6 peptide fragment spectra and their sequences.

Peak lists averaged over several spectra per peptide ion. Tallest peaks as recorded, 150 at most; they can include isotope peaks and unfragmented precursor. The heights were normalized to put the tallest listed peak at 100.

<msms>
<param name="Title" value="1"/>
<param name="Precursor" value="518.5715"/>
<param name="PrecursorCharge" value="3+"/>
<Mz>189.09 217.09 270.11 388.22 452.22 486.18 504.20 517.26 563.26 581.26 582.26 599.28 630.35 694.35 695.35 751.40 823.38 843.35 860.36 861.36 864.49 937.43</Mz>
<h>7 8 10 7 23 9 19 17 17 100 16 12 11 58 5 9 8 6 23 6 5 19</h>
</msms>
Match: DTADTINELESM[Oxidation]AK
Est. probability: 0.99
Runners-up: none found
Intensity explained: 96%
Backbone bonds with an ion: 7 of 13
Residues whose order the peaks leave open: D1-T2, A3-T5, S11-K14
Ion assignments:
- 581.26: y5
- 694.35: y6
- 452.22: y4
- 860.36: b8
- 937.43: y8
- 504.20: b5
- 563.26: y5-H2O
- 517.26: y5-CH4SO
- 582.26: y5 iso1
- 599.28: b6-H2O
- 630.35: y6-CH4SO
- 270.11: b3-H2O
- 486.18: b5-H2O
- 823.38: y7
- 217.09: b2
- 388.22: y4-CH4SO
- 189.09: a2
- 843.35: b8-NH3
- 861.36: b8 iso1
- 695.35: y6 iso1

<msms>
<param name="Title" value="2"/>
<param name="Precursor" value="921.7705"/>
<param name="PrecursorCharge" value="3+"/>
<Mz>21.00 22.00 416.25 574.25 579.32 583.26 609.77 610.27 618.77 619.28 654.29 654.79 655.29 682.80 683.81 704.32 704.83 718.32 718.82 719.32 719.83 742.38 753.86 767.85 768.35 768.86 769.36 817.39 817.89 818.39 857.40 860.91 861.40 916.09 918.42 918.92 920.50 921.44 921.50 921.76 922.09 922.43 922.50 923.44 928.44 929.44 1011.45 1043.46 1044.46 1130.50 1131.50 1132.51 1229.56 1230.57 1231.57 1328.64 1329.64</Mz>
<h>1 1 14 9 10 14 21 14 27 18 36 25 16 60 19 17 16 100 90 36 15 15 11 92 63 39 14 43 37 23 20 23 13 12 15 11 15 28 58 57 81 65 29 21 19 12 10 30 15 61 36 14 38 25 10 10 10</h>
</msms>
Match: DTVGHGTHTASTAAGAVVSDADYYGLAR
Est. probability: 0.90
Runners-up: none found
Intensity explained: 87%
Backbone bonds with an ion: 13 of 27
Residues whose order the peaks leave open: D1-T12, G25-R28
Ion assignments:
- 718.32: b16++
- 767.85: b17++
- 718.82: b16++ iso1
- 922.09: precursor+++ iso1
- 922.43: precursor+++ iso2
- 768.35: b17++ iso1
- 1130.50: y10
- 682.80: b15++
- 921.76: precursor+++
- 817.39: b18++
- 768.86: b17++ iso2
- 1229.56: y11
- 817.89: b18++ iso1
- 654.29: b14++
- 719.32: b16++ iso2
- 1131.50: y10 iso1
- 1043.46: y9
- 618.77: b13++
- 1230.57: y11 iso1
- 654.79: b14++ iso1
- 818.39: b18++ iso2
- 860.91: b19++
- 609.77: b13-H2O++
- 857.40: y7
- 928.44: y8
- 619.28: b13++ iso1
- 655.29: b14++ iso2
- 918.42: b20++
- 719.83: b16++ iso3
- 1044.46: y9 iso1
- 742.38: y6
- 769.36: b17++ iso3
- 583.26: b12++
- 416.25: y4
- 1132.51: y10 iso2
- 610.27: b13-H2O++ iso1
- 861.40: b19++ iso1
- 916.09: precursor-NH3+++
- 929.44: y8 iso1
- 918.92: b20++ iso1
- 1329.64: y12 iso1
- 1231.57: y11 iso2
- 1011.45: b22++
- 579.32: y5
- 1328.64: y12
- 574.25: b12-H2O++

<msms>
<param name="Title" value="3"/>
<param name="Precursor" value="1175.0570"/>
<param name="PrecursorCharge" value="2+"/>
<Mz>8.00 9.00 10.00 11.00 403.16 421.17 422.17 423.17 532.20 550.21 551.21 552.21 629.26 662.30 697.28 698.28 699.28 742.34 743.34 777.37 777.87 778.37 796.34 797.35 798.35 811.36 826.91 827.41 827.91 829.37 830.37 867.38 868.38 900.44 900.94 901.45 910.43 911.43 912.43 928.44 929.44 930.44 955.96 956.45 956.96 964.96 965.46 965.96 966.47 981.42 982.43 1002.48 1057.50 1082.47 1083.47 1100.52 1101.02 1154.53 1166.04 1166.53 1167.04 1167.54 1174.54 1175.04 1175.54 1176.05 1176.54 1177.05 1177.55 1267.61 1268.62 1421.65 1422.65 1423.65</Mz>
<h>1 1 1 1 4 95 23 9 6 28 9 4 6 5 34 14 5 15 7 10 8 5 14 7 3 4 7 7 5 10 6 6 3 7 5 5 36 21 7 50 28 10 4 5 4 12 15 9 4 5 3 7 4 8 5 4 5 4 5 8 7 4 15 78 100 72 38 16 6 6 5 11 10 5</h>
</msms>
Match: AYHEQLSVPEITNAVFEPSSM
Est. probability: 0.99
Runners-up: none found
Intensity explained: 95%
Backbone bonds with an ion: 13 of 20
Residues whose order the peaks leave open: A1-Q5, P9-E10, P18-S20
Ion assignments:
- 1175.54: precursor++ iso1
- 421.17: y4
- 1175.04: precursor++
- 1176.05: precursor++ iso2
- 928.44: b8
- 1176.54: precursor++ iso3
- 910.43: b8-H2O
- 697.28: y6
- 929.44: b8 iso1
- 550.21: y5
- 422.17: y4 iso1
- 911.43: b8-H2O iso1
- 742.34: b6
- 965.46: b17++ iso1
- 698.28: y6 iso1
- 796.34: y7
- 964.96: b17++
- 1421.65: y13
- 777.37: b14++
- 1422.65: y13 iso1
- 829.37: b7
- 930.44: b8 iso2
- 551.21: y5 iso1
- 965.96: b17++ iso2
- 423.17: y4 iso2
- 777.87: b14++ iso1
- 1166.53: precursor-NH3++
- 1082.47: y10
- 827.41: b15++ iso1
- 1167.04: precursor-NH3++ iso1
- 900.44: b16++
- 826.91: b15++
- 797.35: y7 iso1
- 912.43: b8-H2O iso2
- 743.34: b6 iso1
- 1267.61: b11
- 532.20: y5-H2O
- 629.26: b5
- 830.37: b7 iso1
- 867.38: y8
- 956.45: b17-NH3++
- 699.28: y6 iso2
- 1083.47: y10 iso1
- 1423.65: y13 iso2
- 900.94: b16++ iso1
- 981.42: y9
- 901.45: b16++ iso2
- 1166.04: precursor-H2O++
- 778.37: b14++ iso2
- 827.91: b15++ iso2
- 1268.62: b11 iso1
- 1101.02: b20++ iso1
- 1167.54: precursor-NH3++ iso2
- 1100.52: b20++
- 552.21: y5 iso2
- 956.96: b17-NH3++ iso1
- 966.47: b17++ iso3
- 811.36: b7-H2O
- 955.96: b17-H2O++
- 403.16: y4-H2O
- 1154.53: b10
- 798.35: y7 iso2
- 868.38: y8 iso1
- 982.43: y9 iso1

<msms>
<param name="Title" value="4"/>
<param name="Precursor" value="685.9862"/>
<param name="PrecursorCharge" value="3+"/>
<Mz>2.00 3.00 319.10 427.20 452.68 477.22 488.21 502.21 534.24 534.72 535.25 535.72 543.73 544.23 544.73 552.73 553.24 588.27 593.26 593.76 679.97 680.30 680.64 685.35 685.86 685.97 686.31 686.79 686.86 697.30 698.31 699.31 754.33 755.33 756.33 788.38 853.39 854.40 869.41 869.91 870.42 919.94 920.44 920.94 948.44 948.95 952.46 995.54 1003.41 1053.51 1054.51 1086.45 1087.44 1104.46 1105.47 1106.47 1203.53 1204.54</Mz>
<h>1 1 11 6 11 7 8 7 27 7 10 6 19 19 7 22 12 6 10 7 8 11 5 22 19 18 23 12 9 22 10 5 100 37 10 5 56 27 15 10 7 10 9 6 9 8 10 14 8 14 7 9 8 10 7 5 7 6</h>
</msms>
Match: C[Carbamidomethyl]GTYLDHGVTVVGYGSEGGK
Est. probability: 0.99
Runners-up: none found
Intensity explained: 85%
Backbone bonds with an ion: 11 of 19
Residues whose order the peaks leave open: Y4-G8, S16-K20
Ion assignments:
- 754.33: y8
- 853.39: y9
- 755.33: y8 iso1
- 534.24: y6
- 854.40: y9 iso1
- 686.31: precursor+++ iso1
- 697.30: y7
- 552.73: b10++
- 544.23: b10-H2O++ iso1
- 543.73: b10-H2O++
- 685.97: precursor+++
- 869.41: y17++
- 1053.51: y11
- 553.24: b10++ iso1
- 452.68: b8++
- 680.30: b13++
- 319.10: b3
- 698.31: y7 iso1
- 1104.46: b10
- 919.94: y18++
- 593.26: b11-H2O++
- 756.33: y8 iso2
- 952.46: y10
- 535.25: y6 iso1
- 869.91: y17++ iso1
- 948.44: y19++
- 920.44: y18++ iso1
- 1086.45: b10-H2O
- 679.97: precursor-H2O+++
- 1003.41: b9
- 1087.44: b10-H2O iso1
- 948.95: y19++ iso1
- 1203.53: b11
- 544.73: b10-H2O++ iso2
- 502.21: b9++
- 1105.47: b10 iso1
- 477.22: y5
- 593.76: b11-H2O++ iso1
- 870.42: y17++ iso2
- 1054.51: y11 iso1
- 1204.54: b11 iso1
- 427.20: y9++
- 920.94: y18++ iso2
- 699.31: y7 iso2
- 1106.47: b10 iso2

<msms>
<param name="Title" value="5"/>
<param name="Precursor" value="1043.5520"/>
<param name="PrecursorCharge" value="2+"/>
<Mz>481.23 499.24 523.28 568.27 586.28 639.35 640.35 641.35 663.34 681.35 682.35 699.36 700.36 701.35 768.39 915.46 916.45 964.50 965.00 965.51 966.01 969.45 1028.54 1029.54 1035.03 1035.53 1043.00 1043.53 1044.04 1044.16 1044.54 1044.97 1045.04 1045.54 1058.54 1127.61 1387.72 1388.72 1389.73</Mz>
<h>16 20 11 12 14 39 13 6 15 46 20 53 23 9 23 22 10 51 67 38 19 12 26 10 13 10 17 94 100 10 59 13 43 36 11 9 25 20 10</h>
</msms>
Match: ASPGSVSLPYVLFEPNPGVR
Est. probability: 0.90
Runners-up: none found
Intensity explained: 90%
Backbone bonds with an ion: 9 of 19
Residues whose order the peaks leave open: A1-S2, P3-V6, P9-Y10, P15-R20
Ion assignments:
- 1044.04: precursor++ iso1
- 1043.53: precursor++
- 965.00: y18++ iso1
- 1044.54: precursor++ iso2
- 699.36: b8
- 964.50: y18++
- 681.35: b8-H2O
- 1045.04: precursor++ iso3
- 639.35: y6
- 965.51: y18++ iso2
- 1028.54: y9
- 1387.72: y12
- 700.36: b8 iso1
- 768.39: y7
- 915.46: y8
- 682.35: b8-H2O iso1
- 1388.72: y12 iso1
- 499.24: b6
- 966.01: y18++ iso3
- 481.23: b6-H2O
- 586.28: b7
- 1035.03: precursor-NH3++
- 640.35: y6 iso1
- 568.27: b7-H2O
- 1058.54: b11
- 523.28: int(YVLF)
- 1035.53: precursor-NH3++ iso1
- 916.45: y8 iso1
- 1389.73: y12 iso2
- 1029.54: y9 iso1
- 1127.61: y10
- 701.35: b8 iso2
- 641.35: y6 iso2

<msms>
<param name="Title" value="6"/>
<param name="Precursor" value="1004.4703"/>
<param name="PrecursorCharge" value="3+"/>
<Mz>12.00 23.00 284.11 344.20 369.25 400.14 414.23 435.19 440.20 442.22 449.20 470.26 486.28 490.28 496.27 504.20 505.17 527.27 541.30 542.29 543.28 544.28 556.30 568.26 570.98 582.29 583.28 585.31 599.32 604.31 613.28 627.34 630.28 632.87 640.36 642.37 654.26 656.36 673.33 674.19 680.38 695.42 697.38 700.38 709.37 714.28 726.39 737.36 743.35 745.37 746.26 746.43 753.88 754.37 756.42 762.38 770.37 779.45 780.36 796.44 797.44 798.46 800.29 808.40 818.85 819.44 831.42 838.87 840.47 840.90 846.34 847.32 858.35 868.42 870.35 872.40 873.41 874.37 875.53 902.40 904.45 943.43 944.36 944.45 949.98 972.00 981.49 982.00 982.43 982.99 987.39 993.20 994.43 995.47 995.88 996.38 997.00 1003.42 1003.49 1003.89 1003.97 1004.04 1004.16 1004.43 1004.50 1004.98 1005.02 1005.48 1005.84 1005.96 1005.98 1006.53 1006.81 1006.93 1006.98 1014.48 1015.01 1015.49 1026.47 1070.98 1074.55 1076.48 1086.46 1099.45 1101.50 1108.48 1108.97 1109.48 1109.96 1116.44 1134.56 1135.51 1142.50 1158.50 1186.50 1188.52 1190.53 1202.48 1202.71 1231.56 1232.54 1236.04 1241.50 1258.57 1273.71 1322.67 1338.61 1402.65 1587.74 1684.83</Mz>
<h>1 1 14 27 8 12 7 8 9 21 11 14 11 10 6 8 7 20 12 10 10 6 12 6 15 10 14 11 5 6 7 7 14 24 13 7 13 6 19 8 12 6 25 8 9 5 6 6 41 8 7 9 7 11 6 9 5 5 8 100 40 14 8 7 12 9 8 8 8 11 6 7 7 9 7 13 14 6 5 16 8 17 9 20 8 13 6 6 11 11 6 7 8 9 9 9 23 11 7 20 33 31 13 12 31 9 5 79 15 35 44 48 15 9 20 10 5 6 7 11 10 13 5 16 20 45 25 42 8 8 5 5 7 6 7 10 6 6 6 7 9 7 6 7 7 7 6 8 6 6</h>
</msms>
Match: AAVAEVVGVPDAEESVEEESAAEAEAEAPR
Est. probability: 0.90
Runners-up: none found
Intensity explained: 28%
Backbone bonds with an ion: 13 of 29
Residues whose order the peaks leave open: A1-E5, P10-E13, E14-S15, V16-E19, A24-E25, A26-R30
Ion assignments:
- 796.44: b9
- 1108.48: y21++
- 1109.48: y21++ iso2
- 743.35: y7
- 797.44: b9 iso1
- 697.38: b8
- 1108.97: y21++ iso1
- 442.22: b5
- 1101.50: y11
- 943.43: y9
- 1099.45: y21-H2O++
- 902.40: y17++
- 873.41: y8 iso1
- 798.46: b9 iso2
- 872.40: y8
- 640.36: b7
- 541.30: b6
- 1014.48: y10
- 543.28: y5
- 1109.96: y21++ iso3
- 414.23: a5
- 1236.04: y24++
- 1186.50: y23++
- 1015.49: y10 iso1
- 1587.74: y15

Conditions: The sample analysed here came from Zea mays. Fragmentation method: CID.